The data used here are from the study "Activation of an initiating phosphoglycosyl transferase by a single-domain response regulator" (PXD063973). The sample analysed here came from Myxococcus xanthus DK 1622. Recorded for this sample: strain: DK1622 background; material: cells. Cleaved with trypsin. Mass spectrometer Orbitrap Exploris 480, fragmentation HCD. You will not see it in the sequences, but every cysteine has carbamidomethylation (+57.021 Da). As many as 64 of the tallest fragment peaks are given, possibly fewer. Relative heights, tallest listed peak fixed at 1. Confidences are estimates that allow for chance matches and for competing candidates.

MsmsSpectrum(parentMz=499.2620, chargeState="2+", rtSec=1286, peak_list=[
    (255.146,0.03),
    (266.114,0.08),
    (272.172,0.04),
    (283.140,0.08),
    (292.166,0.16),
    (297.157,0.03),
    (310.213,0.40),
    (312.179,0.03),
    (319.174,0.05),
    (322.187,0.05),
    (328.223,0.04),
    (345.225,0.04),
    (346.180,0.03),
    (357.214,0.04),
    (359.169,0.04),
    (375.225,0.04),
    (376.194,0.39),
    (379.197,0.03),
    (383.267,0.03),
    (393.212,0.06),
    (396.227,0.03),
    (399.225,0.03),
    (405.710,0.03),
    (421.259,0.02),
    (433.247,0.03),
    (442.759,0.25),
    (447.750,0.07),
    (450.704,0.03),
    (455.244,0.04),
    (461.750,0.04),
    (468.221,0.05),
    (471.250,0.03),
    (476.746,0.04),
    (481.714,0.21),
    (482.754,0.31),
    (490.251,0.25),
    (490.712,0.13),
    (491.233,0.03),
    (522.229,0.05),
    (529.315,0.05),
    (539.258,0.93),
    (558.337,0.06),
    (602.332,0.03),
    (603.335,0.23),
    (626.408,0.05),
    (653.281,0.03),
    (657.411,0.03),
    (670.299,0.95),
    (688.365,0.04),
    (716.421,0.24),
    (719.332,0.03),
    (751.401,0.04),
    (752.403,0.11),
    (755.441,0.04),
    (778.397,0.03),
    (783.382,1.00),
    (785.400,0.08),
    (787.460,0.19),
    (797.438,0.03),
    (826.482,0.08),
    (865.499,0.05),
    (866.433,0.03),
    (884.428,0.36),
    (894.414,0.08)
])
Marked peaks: 319.17 y3 +GSR | 376.19 y4 +G | 539.26 y5 +Y | 670.30 y6 +M | 783.38 y7 +L | 884.43 y8 +T | 328.22 b3 +LTL | 359.17 y4-NH3 | 522.23 y5-NH3 | 310.21 b3-H2O | 490.25 precursor-H2O++ | 346.18 internal TLM
What it could be:
1) LTLMYGGSR: 99%
Modified residues: none | Elemental formula: C43H72N12O13S | Backbone bonds with an ion: 6 of 8 | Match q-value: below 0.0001 | From protein: DNA-binding regulatory protein (MXAN_1709, Q1DBL3) | Taxon: Myxococcus xanthus | Observed mass: 996.509 Da
Probable co-eluting peptide: NPALLDEVK, charge 2, m/z 499.78; its peaks: 283.14 b3 | 375.23 y3 | 396.23 b4 | 603.34 y5 | 716.42 y6 | 787.46 y7